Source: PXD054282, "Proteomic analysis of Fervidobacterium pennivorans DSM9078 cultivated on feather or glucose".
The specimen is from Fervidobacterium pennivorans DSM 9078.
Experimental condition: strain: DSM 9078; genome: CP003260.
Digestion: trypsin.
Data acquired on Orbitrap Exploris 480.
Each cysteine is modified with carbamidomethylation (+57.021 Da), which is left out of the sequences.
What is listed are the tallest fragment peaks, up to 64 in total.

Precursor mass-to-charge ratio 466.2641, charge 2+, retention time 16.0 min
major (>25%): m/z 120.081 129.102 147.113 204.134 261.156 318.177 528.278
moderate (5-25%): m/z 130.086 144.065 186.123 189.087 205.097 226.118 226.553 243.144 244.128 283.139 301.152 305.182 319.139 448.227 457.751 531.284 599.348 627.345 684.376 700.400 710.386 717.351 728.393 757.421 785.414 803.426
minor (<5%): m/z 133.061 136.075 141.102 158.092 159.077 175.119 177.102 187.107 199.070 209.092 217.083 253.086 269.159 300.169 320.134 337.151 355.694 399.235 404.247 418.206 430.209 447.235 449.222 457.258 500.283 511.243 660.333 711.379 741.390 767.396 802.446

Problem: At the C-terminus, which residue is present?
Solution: Lysine, written K.

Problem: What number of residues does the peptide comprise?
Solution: Its length is 8 residues.

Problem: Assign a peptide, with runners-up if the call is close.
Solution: RLEEVTGK
Reliability: 0.99
Alternative assignments: none found

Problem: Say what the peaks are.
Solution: 129.102: y1-H2O, 130.086: y1-NH3, 147.113: y1, 186.123: y2-H2O, 187.107: y2-NH3, 204.134: y2, 305.182: y3, 355.694: b6-H2O++, 399.235: b3, 404.247: y4, 457.258: precursor-H2O++, 457.751: precursor-NH3++, 500.283: a4, 528.278: b4, 599.348: a5, 627.345: b5, 700.400: a6, 710.386: b6-H2O, 728.393: b6, 757.421: a7, 785.414: b7

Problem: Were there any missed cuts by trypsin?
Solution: 1, namely after R1.